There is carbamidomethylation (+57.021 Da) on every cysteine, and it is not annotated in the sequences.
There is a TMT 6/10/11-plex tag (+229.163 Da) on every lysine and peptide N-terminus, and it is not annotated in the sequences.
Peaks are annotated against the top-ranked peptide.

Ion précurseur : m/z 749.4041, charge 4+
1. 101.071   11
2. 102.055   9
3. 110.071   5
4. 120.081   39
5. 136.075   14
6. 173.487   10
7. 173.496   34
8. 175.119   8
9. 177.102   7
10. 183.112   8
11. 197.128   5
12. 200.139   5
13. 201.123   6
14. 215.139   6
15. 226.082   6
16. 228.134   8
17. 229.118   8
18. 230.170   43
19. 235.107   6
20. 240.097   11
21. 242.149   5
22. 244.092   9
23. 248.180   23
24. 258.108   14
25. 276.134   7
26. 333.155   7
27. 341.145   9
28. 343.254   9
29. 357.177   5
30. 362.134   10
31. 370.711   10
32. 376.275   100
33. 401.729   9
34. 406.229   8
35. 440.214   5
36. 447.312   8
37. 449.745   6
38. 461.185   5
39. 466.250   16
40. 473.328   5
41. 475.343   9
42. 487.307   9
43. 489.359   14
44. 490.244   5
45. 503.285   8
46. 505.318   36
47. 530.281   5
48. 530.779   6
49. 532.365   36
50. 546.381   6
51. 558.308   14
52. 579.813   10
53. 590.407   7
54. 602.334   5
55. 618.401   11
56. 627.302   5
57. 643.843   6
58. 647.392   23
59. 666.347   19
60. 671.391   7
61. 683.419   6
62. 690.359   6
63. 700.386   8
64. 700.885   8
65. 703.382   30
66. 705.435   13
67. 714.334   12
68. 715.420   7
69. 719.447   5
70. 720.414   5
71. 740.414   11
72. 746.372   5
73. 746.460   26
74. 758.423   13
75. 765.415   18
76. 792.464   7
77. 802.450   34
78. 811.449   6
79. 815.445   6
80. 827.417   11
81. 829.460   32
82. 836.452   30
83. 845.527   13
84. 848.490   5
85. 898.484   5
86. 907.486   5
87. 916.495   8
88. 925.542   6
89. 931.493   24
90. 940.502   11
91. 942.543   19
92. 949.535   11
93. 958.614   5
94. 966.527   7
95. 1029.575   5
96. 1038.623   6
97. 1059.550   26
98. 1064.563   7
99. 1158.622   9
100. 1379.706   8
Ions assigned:
mz,ion
230.170,whole tag
120.081,imm. F
829.460,b6
942.543,b7
558.308,b3
758.423,b5
714.334,y6
740.414,b5-18
940.502,y8
101.071,imm. Q
827.417,y7
102.055,imm. E
175.119,y1
1379.706,y12
671.391,b4
811.449,b6-18
690.359,y12(2+)
627.302,y5
110.071,imm. H
746.372,y13-17(2+)
490.244,y4
What it could be:
#1 AQELSALLGFQVEPDQVILSHSPMR (0.99)
Elemental formula: C130[13C]4H217N34[15N]O40S
Monoisotopic mass: 2993.5847 Da
Error: +0.9 ppm
Intensity explained: 23%
Backbone bonds with an ion: 12 of 24
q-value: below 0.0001
Residues the ladder does not order: A1-E3, L8-E13, P14-V17, S22-M24

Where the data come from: The origin of the sample is Sus scrofa domesticus. The sample: strain: Large White; material: myocardial tissue. Enzymatic digestion was performed using trypsin. Instrument = Orbitrap Fusion; fragmentation = HCD.